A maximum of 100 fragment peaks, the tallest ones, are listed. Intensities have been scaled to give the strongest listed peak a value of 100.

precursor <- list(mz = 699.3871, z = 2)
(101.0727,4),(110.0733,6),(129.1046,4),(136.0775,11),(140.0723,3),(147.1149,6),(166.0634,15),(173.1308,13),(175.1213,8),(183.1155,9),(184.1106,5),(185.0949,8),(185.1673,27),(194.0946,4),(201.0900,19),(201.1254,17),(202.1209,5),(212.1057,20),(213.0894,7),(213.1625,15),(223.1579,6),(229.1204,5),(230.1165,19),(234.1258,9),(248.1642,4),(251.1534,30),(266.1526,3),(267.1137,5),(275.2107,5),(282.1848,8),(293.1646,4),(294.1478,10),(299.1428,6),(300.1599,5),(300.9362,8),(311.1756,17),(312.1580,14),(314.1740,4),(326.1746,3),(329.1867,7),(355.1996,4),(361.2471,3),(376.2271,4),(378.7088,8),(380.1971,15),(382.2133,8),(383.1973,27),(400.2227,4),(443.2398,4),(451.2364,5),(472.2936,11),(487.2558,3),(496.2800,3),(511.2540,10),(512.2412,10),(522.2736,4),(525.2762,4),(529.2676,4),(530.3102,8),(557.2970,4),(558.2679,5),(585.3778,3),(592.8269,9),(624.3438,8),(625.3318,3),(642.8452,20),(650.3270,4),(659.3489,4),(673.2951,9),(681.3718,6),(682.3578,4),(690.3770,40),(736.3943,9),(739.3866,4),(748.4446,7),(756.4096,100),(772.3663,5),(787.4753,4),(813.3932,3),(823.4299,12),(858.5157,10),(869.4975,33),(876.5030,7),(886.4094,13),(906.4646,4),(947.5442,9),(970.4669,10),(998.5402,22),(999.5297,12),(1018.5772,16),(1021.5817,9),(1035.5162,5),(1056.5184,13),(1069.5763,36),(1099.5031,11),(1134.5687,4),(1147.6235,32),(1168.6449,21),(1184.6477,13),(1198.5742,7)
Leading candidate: QTVAELPENIQR 90%
Explained intensity: 45%
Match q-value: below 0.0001
Order not shown by the fragments: Q1-T2, N9-Q11
Interpreted peaks: 175.1213 is y1 | 530.3102 is y4 | 659.3489 is y5 | 756.4096 is y6 | 378.7088 is y6^2+ | 869.4975 is y7 | 998.5402 is y8 | 1069.5763 is y9 | 1168.6449 is y10 | 230.1165 is b2 | 329.1867 is b3 | 400.2227 is b4 | 529.2676 is b5 | 739.3866 is y6-17 | 212.1057 is b2-18 | 213.0894 is b2-17 | 311.1756 is b3-18 | 312.1580 is b3-17 | 382.2133 is b4-18 | 383.1973 is b4-17 | 511.2540 is b5-18 | 512.2412 is b5-17 | 624.3438 is b6-18 | 625.3318 is b6-17 | 101.0727 is a1 | 202.1209 is a2 | 690.3770 is precursor-18^2+ | 201.0900 is internal-AE | 300.1599 is internal-VAE | 314.1740 is internal-AEL
Apparently also in the isolation window: VTVEM[Oxidation]SPYDLTK, charge 2, m/z 699.86; its peaks: 147.1149 is y1 | 201.1254 is b2 | 248.1642 is y2 | 361.2471 is y3 | 736.3943 is y6 | 823.4299 is y7 | 970.4669 is y8 | 1198.5742 is y10

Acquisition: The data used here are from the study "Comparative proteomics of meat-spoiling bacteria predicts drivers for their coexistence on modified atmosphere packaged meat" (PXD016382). Protein digestion was performed with trypsin. Data were collected with HCD fragmentation on Q Exactive HF-X.